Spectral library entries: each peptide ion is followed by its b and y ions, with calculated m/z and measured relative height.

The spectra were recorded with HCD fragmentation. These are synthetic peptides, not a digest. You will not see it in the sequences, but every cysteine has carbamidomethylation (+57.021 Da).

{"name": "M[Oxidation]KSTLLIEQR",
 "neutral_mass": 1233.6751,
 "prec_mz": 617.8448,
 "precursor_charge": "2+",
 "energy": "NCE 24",
 "productMz": [175.119, 276.138, 303.178, 363.170, 432.220, 464.217, 544.327, 545.304, 658.388, 690.385, 771.472, 803.470, 872.520, 932.512, 959.552, 1060.571, 1087.647],
 "ab": [0.030, 0.440, 0.260, 0.170, 0.240, 0.060, 0.050, 0.260, 0.290, 0.120, 0.180, 0.130, 0.390, 0.110, 1.000, 0.020, 0.020],
 "assignment": ["y1", "b2", "y2", "b3", "y3", "b4", "y9^2", "y4", "y5", "b6", "y6", "b7", "y7", "b8", "y8", "b9", "y9"]}

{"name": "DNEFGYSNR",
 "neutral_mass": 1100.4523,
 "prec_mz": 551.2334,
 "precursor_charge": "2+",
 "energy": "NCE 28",
 "productMz": [175.119, 230.077, 289.162, 359.120, 372.177, 376.194, 506.188, 539.257, 563.210, 596.279, 743.347, 872.390],
 "ab": [0.040, 0.460, 0.040, 0.310, 0.010, 0.250, 0.010, 0.170, 0.010, 1.000, 0.580, 0.190],
 "assignment": ["y1", "b2", "y2", "b3", "y6^2", "y3", "b4", "y4", "b5", "y5", "y6", "y7"]}

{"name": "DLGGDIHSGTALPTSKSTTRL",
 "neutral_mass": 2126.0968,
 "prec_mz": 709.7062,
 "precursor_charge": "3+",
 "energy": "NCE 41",
 "productMz": [229.118, 286.140, 288.203, 343.161, 353.216, 389.251, 447.256, 458.188, 490.298, 495.783, 552.325, 571.272, 577.330, 705.425, 708.331, 710.394, 778.923, 792.457, 795.363, 852.385, 893.505, 953.432, 990.558, 1024.469, 1103.642, 1137.553, 1174.679, 1332.748, 1419.780],
 "ab": [0.303, 0.107, 0.054, 0.107, 0.018, 0.071, 0.089, 0.179, 0.161, 0.161, 0.018, 0.071, 0.696, 0.232, 0.214, 0.036, 0.054, 0.482, 0.107, 0.071, 0.428, 0.143, 1.000, 0.196, 0.071, 0.054, 0.054, 0.054, 0.054],
 "assignment": ["b2", "b3", "y2", "b4", "y6^2", "y3", "y8^2", "b5", "y4", "y9^2", "y10^2", "b6", "y5", "y6", "b7", "y14^2", "y15^2", "y7", "b8", "b9", "y8", "b10", "y9", "b11", "y10", "b12", "y11", "y13", "y14"]}

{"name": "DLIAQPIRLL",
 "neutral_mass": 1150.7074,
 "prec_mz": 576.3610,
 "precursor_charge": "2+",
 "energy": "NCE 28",
 "productMz": [132.102, 229.118, 245.186, 306.216, 342.202, 401.287, 413.239, 454.272, 462.305, 514.371, 541.298, 611.424, 739.482, 810.520, 907.536, 923.604],
 "ab": [0.010, 0.510, 0.020, 0.020, 0.340, 0.070, 0.140, 0.020, 0.020, 0.020, 0.030, 1.000, 0.340, 0.820, 0.030, 0.160],
 "assignment": ["y1", "b2", "y2", "y5^2", "b3", "y3", "b4", "b8^2", "y8^2", "y4", "b5", "y5", "y6", "y7", "b8", "y8"]}

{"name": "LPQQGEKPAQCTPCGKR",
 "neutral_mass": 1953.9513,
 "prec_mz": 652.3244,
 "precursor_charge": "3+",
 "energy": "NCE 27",
 "productMz": [175.119, 211.144, 309.163, 467.261, 587.776, 617.319, 619.303, 653.325, 669.827, 716.345, 718.366, 744.856, 781.420, 808.885, 872.914, 878.397, 890.927, 921.441, 1174.546],
 "ab": [0.304, 0.174, 0.130, 0.130, 0.304, 0.522, 0.130, 0.174, 0.130, 0.130, 0.174, 1.000, 0.130, 0.696, 1.000, 0.217, 0.174, 0.391, 0.217],
 "assignment": ["y1", "b2", "y5^2", "b4", "y10^2", "y5", "b11^2", "b6", "b12^2", "y12^2", "y6", "y13^2", "b7", "y14^2", "y15^2", "y7", "b16^2", "y16^2", "y10"]}

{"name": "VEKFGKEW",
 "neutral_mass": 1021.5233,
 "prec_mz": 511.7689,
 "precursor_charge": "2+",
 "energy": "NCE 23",
 "productMz": [205.097, 229.118, 334.140, 357.213, 397.713, 409.724, 462.235, 504.282, 519.256, 561.303, 666.325, 689.398, 794.420, 818.441, 923.462],
 "ab": [0.300, 0.560, 0.060, 0.120, 1.000, 0.120, 0.490, 0.140, 0.240, 0.020, 0.490, 0.090, 0.510, 0.160, 0.110],
 "assignment": ["y1", "b2", "y2", "b3", "y6^2", "b7^2", "y3", "b4", "y4", "b5", "y5", "b6", "y6", "b7", "y7"]}

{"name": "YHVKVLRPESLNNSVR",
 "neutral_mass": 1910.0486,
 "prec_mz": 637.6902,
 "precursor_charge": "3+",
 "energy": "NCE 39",
 "productMz": [175.119, 274.187, 301.130, 400.198, 475.262, 508.262, 586.313, 589.305, 642.855, 692.389, 756.436, 789.421, 805.970, 874.500, 918.464, 1015.517],
 "ab": [0.390, 0.040, 1.000, 0.150, 0.020, 0.050, 0.040, 0.050, 0.100, 0.250, 0.880, 0.120, 0.920, 0.050, 0.040, 0.390],
 "assignment": ["y1", "y2", "b2", "b3", "y4", "y9^2", "y10^2", "y5", "y11^2", "y12^2", "y13^2", "y7", "y14^2", "y15^2", "y8", "y9"]}

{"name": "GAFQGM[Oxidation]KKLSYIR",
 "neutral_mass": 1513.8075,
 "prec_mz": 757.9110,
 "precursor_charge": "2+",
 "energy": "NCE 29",
 "productMz": [175.119, 276.134, 288.203, 404.193, 451.266, 461.214, 527.807, 538.298, 556.318, 608.250, 620.348, 651.382, 693.882, 729.400, 736.345, 779.477, 864.440, 907.572, 977.524, 1054.608, 1064.556, 1111.629, 1239.688, 1340.703],
 "ab": [0.730, 0.810, 0.160, 0.110, 0.190, 0.130, 0.070, 0.620, 0.380, 0.040, 0.460, 0.730, 1.000, 0.190, 0.050, 0.870, 0.150, 0.460, 0.110, 0.150, 0.050, 0.660, 0.170, 0.100],
 "assignment": ["y1", "b3", "y2", "b4", "y3", "b5", "y8^2", "y4", "y9^2", "b6", "y10^2", "y5", "y11^2", "y12^2", "b7", "y6", "b8", "y7", "b9", "y8", "b10", "y9", "y10", "b12"]}

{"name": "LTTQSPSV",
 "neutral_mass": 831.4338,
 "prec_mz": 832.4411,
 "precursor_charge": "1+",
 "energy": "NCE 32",
 "productMz": [205.118, 215.139, 302.171, 316.187, 389.203, 444.245, 517.262, 531.277, 618.309, 628.330, 715.362],
 "ab": [0.140, 0.180, 1.000, 0.020, 0.430, 0.070, 0.020, 0.260, 0.030, 0.020, 0.020],
 "assignment": ["y2", "b2", "y3", "b3", "y4", "b4", "y5", "b5", "y6", "b6", "b7"]}

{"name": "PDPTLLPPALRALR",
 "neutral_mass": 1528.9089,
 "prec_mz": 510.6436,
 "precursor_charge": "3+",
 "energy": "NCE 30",
 "productMz": [175.119, 213.087, 398.761, 447.288, 503.830, 524.271, 560.372, 610.896, 659.422, 716.935, 796.515, 893.568],
 "ab": [0.030, 0.200, 0.020, 0.540, 0.320, 0.010, 0.390, 0.390, 1.000, 0.120, 0.010, 0.070],
 "assignment": ["y1", "b2", "y7^2", "y8^2", "y9^2", "b5", "y10^2", "y11^2", "y12^2", "y13^2", "y7", "y8"]}

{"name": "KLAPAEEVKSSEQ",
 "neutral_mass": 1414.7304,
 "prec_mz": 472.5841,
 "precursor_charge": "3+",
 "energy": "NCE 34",
 "productMz": [147.076, 242.186, 276.119, 305.682, 313.223, 363.151, 410.276, 481.313, 527.301, 552.264, 570.817, 578.278, 610.356, 635.338, 677.346, 739.398, 806.389, 838.467, 935.432, 966.562],
 "ab": [1.000, 0.096, 0.024, 0.012, 0.663, 0.012, 0.289, 0.626, 0.024, 0.024, 0.048, 0.385, 0.410, 0.060, 0.229, 0.301, 0.133, 0.277, 0.024, 0.048],
 "assignment": ["y1", "b2", "y2", "b6^2", "b3", "y3", "b4", "b5", "b10^2", "y10^2", "b11^2", "y5", "b6", "b12^2", "y6", "b7", "y7", "b8", "y8", "b9"]}

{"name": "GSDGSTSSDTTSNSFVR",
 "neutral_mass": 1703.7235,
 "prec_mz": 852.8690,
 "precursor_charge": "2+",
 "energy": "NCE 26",
 "productMz": [145.061, 175.119, 260.088, 274.187, 317.109, 404.141, 421.256, 505.189, 508.288, 557.262, 592.221, 622.331, 651.302, 679.253, 694.818, 709.363, 723.329, 780.842, 794.280, 810.410, 824.358, 895.328, 911.458, 996.375, 1026.485, 1083.407, 1113.517, 1197.450, 1200.549, 1301.597, 1388.629, 1445.650, 1530.619, 1560.677],
 "ab": [0.060, 0.170, 0.110, 0.090, 0.110, 0.150, 0.110, 0.080, 0.170, 0.010, 0.060, 0.140, 0.040, 0.030, 0.040, 0.370, 0.060, 0.070, 0.070, 0.390, 0.020, 0.050, 0.470, 0.030, 0.500, 0.010, 0.830, 0.020, 1.000, 0.610, 0.140, 0.060, 0.010, 0.020],
 "assignment": ["b2", "y1", "b3", "y2", "b4", "b5", "y3", "b6", "y4", "y10^2", "b7", "y5", "y12^2", "b8", "y13^2", "y6", "y14^2", "y15^2", "b9", "y7", "y16^2", "b10", "y8", "b11", "y9", "b12", "y10", "b13", "y11", "y12", "y13", "y14", "b16", "y15"]}